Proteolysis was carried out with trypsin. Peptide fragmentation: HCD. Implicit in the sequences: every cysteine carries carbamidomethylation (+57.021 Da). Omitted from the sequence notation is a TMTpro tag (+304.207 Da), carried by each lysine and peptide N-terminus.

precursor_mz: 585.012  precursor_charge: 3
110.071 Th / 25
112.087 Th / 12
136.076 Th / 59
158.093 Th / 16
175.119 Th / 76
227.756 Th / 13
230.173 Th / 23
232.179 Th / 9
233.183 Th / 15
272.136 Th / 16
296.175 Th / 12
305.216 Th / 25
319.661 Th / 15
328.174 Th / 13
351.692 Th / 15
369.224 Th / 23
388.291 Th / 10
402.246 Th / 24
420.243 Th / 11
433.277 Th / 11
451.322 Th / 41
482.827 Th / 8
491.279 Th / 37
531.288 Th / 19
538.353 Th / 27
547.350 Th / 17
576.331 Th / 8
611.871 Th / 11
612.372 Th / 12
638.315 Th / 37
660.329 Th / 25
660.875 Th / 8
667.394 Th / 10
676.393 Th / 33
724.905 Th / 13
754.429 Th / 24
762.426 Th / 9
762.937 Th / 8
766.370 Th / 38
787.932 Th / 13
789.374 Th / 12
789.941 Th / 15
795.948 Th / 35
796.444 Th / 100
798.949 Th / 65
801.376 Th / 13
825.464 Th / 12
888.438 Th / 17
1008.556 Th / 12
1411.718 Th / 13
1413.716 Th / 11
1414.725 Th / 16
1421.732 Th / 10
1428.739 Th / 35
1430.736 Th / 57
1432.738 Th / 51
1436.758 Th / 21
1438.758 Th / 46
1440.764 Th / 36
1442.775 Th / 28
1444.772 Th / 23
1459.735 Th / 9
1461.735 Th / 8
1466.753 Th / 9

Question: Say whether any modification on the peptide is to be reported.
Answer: No, none.

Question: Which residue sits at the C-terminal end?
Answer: Residue: arginine (R).

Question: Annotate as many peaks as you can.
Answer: 175.119 -> y1 +R | 402.246 -> y3 +LN | 531.288 -> y4 +E | 660.329 -> y5 +E | 789.374 -> y6 +E | 888.438 -> y7 +V | 660.875 -> y8++ +K | 433.277 -> b1 +Q | 482.827 -> b3++ +KV | 547.350 -> b4++ +E | 611.871 -> b5++ +E | 676.393 -> b6++ +E | 789.941 -> b8++ +LN | 158.093 -> y1-NH3 | 272.136 -> y2-NH3 | 667.394 -> b6-H2O++ | 112.087 -> imm(R-NH3) | 305.216 -> tag ion | 612.372 -> b5++ isotope

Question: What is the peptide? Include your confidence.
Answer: QKVEEELNR - 90%

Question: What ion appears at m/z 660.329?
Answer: That's y5 at m/z 660.329, in other words the last 5 residues (EELNR), charge 1+.